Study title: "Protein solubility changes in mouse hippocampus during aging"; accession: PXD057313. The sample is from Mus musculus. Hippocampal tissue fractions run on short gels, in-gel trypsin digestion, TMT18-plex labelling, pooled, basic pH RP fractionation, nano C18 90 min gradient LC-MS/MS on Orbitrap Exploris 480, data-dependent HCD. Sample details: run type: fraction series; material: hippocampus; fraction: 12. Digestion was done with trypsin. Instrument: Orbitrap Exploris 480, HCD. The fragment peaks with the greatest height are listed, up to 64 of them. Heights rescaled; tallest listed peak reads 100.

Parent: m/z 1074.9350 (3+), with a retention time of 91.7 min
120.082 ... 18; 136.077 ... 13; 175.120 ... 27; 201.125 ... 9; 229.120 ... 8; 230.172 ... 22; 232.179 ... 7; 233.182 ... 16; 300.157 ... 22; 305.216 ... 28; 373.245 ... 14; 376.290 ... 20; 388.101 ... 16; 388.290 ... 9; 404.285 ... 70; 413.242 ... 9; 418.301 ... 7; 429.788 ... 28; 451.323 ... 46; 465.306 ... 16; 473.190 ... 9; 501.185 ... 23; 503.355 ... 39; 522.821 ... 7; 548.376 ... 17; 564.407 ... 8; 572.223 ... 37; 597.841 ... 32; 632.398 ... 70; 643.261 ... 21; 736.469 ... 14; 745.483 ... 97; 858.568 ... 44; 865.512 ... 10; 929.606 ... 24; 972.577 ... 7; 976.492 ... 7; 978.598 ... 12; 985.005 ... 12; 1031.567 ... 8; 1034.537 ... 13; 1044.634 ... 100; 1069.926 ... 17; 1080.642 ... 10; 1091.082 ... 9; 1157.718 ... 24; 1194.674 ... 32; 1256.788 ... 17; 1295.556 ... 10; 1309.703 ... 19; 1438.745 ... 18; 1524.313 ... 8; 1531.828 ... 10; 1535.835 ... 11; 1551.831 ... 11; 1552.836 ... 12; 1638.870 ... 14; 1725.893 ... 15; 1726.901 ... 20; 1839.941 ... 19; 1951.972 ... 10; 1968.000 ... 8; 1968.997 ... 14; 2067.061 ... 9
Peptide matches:
#1 [+304.2071]-VVELLADIVQNSSLEDSQIEK[+304.2071]ER [confident, 99%]
Mods: a TMTpro tag on the N-terminus and a TMTpro tag on K21
Calculated mass: 3221.7640 Da
Precursor error: +5.9 ppm
Bond coverage: 13 of 22
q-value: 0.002
Protein: Cytochrome b-c1 complex subunit 1, mitochondrial (Uqcrc1, Q9CZ13)
Protein positions: 143-165
Organism: Mus musculus
Precursor neutral mass: 3221.783 Da
Explained peaks:
120.082 ... 18 <none>; 136.077 ... 13 <none>; 175.120 ... 27 <y1>; 201.125 ... 9 <internal SL>; 229.120 ... 8 <internal VE>; 230.172 ... 22 <none>; 232.179 ... 7 <none>; 233.182 ... 16 <none>; 300.157 ... 22 <internal LAD>; 305.216 ... 28 <tag ion>; 373.245 ... 14 <none>; 376.290 ... 20 <a1>; 388.101 ... 16 <none>; 388.290 ... 9 <none>; 404.285 ... 70 <b1>; 413.242 ... 9 <internal LLAD>; 418.301 ... 7 <none>; 429.788 ... 28 <none>; 451.323 ... 46 <none>; 465.306 ... 16 <none>; 473.190 ... 9 <none>; 501.185 ... 23 <none>; 503.355 ... 39 <b2>; 522.821 ... 7 <none>; 548.376 ... 17 <none>; 564.407 ... 8 <none>; 572.223 ... 37 <none>; 597.841 ... 32 <none>; 632.398 ... 70 <b3>; 643.261 ... 21 <none>; 736.469 ... 14 <y3>; 745.483 ... 97 <b4>; 858.568 ... 44 <b5>; 865.512 ... 10 <y4>; 929.606 ... 24 <b6>; 972.577 ... 7 <none>; 976.492 ... 7 <none>; 978.598 ... 12 <y5>; 985.005 ... 12 <none>; 1031.567 ... 8 <none>; 1034.537 ... 13 <none>; 1044.634 ... 100 <b7>; 1069.926 ... 17 <none>; 1080.642 ... 10 <none>; 1091.082 ... 9 <none>; 1157.718 ... 24 <b8>; 1194.674 ... 32 <none>; 1256.788 ... 17 <b9>; 1295.556 ... 10 <none>; 1309.703 ... 19 <none>; 1438.745 ... 18 <none>; 1524.313 ... 8 <none>; 1531.828 ... 10 <none>; 1535.835 ... 11 <none>; 1551.831 ... 11 <none>; 1552.836 ... 12 <none>; 1638.870 ... 14 <none>; 1725.893 ... 15 <none>; 1726.901 ... 20 <none>; 1839.941 ... 19 <none>; 1951.972 ... 10 <none>; 1968.000 ... 8 <none>; 1968.997 ... 14 <none>; 2067.061 ... 9 <none>